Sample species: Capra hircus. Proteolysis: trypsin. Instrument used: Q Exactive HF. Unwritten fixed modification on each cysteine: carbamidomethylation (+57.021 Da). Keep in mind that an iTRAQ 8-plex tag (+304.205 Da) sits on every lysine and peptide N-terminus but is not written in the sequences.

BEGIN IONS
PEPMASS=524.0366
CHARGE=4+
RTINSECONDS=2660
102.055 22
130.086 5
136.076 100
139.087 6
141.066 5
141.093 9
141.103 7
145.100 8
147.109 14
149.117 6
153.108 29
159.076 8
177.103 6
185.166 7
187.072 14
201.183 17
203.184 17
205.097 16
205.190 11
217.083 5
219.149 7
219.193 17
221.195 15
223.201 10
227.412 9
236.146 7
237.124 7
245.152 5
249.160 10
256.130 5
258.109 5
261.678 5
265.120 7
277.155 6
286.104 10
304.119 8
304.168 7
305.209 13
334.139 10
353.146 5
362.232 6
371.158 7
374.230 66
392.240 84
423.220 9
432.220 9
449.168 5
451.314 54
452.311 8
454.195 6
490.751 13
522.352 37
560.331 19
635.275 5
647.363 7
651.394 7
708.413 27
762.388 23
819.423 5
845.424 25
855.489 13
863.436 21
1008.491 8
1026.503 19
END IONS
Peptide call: SPASDTYIVFGEAK
Reliability: near certain
Other contenders: none in contention
PTMs: only the fixed ones
Chemical formula: C81[13C]14H149N21[15N]2O29
Explained intensity: 59%
Bond coverage: 11 of 13
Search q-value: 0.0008
Neutral mass: 2092.117 Da
Marked peaks: imm E at 102.055; imm Y at 136.076; int(AS-H2O) at 141.066; int(AS) at 159.076; int(FG-CO) at 177.103; int(GE) at 187.072; int(FG) at 205.097; int(DT) at 217.083; int(YI-CO) at 249.160; int(GEA) at 258.109; y2^2 at 261.678; int(YI) at 277.155; tag ion at 305.209; int(FGE) at 334.139; b1 at 392.240; y1 at 451.314; y2 at 522.352; b3 at 560.331; b4 at 647.363; y3 at 651.394; y4 at 708.413; b5 at 762.388; b6-H2O at 845.424; y5 at 855.489; b6 at 863.436; b7-H2O at 1008.491; b7 at 1026.503